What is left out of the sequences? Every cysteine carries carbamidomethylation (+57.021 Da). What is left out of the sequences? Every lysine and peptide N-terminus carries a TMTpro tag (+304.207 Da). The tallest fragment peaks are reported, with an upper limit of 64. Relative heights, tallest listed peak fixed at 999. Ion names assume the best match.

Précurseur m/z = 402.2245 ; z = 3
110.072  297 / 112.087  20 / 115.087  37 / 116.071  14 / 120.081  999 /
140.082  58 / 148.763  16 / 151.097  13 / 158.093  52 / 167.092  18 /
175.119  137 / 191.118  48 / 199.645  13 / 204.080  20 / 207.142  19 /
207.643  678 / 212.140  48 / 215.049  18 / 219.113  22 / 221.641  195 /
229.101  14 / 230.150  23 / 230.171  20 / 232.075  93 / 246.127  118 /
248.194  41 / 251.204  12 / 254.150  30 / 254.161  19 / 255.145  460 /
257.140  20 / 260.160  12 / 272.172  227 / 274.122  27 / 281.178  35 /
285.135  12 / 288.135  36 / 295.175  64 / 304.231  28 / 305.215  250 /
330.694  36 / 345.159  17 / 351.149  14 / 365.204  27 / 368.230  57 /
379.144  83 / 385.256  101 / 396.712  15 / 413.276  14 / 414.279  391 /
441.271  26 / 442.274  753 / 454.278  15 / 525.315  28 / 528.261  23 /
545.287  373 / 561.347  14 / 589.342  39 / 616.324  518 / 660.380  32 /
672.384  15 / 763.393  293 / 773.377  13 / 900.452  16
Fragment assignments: imm. H 110.072, imm. R-NH3 112.087, imm. F 120.081, y1-NH3 158.093, y1 175.119, int(FA-CO) 191.118, int(AC-CO) 204.080, int(FA) 219.113, b1++ 221.641, int(AC) 232.075, int(CL-CO) 246.127, y2-H2O 254.161, y2-NH3 255.145, y2 272.172, int(CL) 274.122, b2++ 295.175, whole tag 305.215, b3++ 330.694, int(ACL) 345.159, y3-NH3 368.230, int(FAC) 379.144, y3 385.256, a1 414.279, b1 442.274, y4-NH3 528.261, y4 545.287, a2 561.347, b2 589.342, y5 616.324, b3 660.380, y6 763.393
Putative peptide: HFACLPR
Match confidence: 0.99
Chemical formula: C48[13C]7H86N14[15N]2O12S | Calculated monoisotopic mass: 1203.6507 Da | Precursor mass error: +0.8 ppm | Explained intensity: 81% | Cleavages seen: 6 of 6 | Order not fixed by the main ion series: none

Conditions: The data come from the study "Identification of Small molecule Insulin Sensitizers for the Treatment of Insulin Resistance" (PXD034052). The sample is from Mus musculus. Sample details: multiplex: pooled TMTpro-16plex channels of mixed experimental conditions. Proteins were proteolysed with trypsin. Mass spectrometer: Orbitrap Eclipse. Fragmentation method: HCD.